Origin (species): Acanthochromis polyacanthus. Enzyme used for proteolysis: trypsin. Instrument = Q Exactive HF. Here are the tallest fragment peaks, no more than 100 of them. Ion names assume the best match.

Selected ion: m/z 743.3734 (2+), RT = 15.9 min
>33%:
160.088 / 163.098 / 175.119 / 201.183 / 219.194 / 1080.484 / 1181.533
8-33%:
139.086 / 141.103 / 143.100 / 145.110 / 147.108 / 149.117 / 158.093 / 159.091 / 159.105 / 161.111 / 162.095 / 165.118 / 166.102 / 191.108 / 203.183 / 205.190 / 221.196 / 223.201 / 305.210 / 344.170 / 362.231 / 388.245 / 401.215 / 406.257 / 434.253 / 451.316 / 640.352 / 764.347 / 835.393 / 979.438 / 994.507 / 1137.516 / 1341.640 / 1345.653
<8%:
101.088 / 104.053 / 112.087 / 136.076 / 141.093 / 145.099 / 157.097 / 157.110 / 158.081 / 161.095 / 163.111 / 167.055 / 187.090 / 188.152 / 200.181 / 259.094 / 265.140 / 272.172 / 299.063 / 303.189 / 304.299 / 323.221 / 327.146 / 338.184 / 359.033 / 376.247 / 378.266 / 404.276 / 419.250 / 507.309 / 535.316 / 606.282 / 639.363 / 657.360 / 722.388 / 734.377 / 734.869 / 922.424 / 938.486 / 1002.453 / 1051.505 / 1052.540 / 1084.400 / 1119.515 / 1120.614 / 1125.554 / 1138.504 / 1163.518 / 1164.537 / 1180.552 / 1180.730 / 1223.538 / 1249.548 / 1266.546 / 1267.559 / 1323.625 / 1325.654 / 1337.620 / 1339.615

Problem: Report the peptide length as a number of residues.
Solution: It has 12 residues.

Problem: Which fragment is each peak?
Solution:
104.053	M immonium
112.087	R-NH3 immonium
158.093	y1-NH3
159.091	W immonium
175.119	y1
305.210	intact tag
344.170	y2-NH3
378.266	a1
406.257	b1
507.309	b2
606.282	y5
722.388	b5
734.377	precursor-H2O²⁺
734.869	precursor-NH3²⁺
764.347	y7
835.393	y8
922.424	y9
979.438	y10
994.507	b9
1080.484	y11
1125.554	b10

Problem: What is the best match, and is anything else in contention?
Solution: (itraq8)-TTGSAGTGGMWR
Match probability: 99%

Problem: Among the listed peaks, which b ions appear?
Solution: b1, b2, b5, b9 and b10.